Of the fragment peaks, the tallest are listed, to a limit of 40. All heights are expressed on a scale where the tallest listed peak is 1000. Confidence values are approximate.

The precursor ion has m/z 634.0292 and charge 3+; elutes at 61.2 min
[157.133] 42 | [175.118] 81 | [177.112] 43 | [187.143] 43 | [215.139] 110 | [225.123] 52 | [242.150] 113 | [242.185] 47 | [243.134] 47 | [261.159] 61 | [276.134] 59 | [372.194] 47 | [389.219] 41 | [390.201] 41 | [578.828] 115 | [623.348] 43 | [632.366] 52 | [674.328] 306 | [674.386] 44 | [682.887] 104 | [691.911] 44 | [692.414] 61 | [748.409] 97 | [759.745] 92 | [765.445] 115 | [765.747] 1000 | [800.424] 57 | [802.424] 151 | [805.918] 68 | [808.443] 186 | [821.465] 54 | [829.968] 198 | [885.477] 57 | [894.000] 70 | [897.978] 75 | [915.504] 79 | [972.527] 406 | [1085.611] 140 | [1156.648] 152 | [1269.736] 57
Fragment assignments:
175.12,y1
674.33,y5
802.42,y6
915.50,y7
972.53,y8
1085.61,y9
1156.65,y10
578.83,y10^2
1269.74,y11
691.91,y12^2
765.45,y13^2
829.97,y14^2
894.00,y15^2
242.15,b2
885.48,y15-17^2
225.12,b2-17
242.19,internal IK
261.16,internal FL
390.20,internal Q[Deamidated]FL
692.41,y12^2 M+1
Shortlist:
  IQQ[Deamidated]FLLAIGIKPEC[Carbamidomethyl]LR (secure, 98%)
Modified residues: deamidation on Q3 and carbamidomethylation on C14
Calculated monoisotopic mass: 1899.0652 Da
Mass error: +0.3 ppm
Backbone bonds with an ion: 12 of 15
Protein: Glycine--tRNA ligase (GlyRS, Q9VUK8)
Location: 445-460
Stretches of unproven order: P12-L15

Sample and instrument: Sample organism: Drosophila melanogaster. TurboID proximity labeling in Drosophila ovaries was used to map the proximal proteome of the piRNA biogenesis endoribonuclease Zucchini (Zuc). Biotinylated peptides from ovaries expressing Zuc-TurboID were compared with a control TurboID construct, here a nuclear export signal (NES) TurboID. Recorded for this sample: material: ovary; extract: streptavidin-enriched biotinylated peptides. Peptides were produced with trypsin as the protease. Data were collected with HCD fragmentation on Orbitrap Eclipse.